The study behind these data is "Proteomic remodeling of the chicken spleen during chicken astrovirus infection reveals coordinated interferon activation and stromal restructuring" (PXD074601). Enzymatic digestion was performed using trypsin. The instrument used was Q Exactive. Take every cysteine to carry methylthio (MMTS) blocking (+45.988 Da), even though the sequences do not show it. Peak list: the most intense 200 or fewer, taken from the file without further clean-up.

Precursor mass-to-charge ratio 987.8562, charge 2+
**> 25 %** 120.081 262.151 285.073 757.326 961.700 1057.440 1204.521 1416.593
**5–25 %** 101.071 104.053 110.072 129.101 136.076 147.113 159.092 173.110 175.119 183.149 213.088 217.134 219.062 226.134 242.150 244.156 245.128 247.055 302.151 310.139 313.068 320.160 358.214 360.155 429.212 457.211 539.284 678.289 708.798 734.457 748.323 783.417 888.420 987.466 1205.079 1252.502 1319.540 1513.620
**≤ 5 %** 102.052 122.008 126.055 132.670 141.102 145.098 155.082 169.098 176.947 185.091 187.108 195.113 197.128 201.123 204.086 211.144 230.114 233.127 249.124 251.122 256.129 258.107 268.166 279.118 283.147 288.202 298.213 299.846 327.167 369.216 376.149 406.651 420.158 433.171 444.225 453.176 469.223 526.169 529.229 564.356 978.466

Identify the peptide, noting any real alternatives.
1. CYCPPDFPSALYCDSR - confident

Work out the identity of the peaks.
F immonium at 120.081; a1 at 122.008; Y immonium at 136.076; y1 at 175.119; PS internal at 185.091; PP internal at 195.113; PD internal at 213.088; FP-CO internal at 217.134; CP-CO internal at 219.062; FP internal at 245.128; CP internal at 247.055; PSA internal at 256.129; y2 at 262.151; a2 at 285.073; PPD internal at 310.139; b2 at 313.068; y3-NH3 at 360.155; PSAL internal at 369.216; PPDF internal at 457.211; y9++ at 529.229; y12++ at 708.798; y13-H2O++ at 748.323; y13++ at 757.326; y9 at 1057.440; y10 at 1204.521; y11 at 1319.540; y12 at 1416.593

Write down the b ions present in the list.
b2.

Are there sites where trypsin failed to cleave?
No missed sites.

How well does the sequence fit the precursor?
Theoretical m/z 987.8547; mass error +1.5 ppm.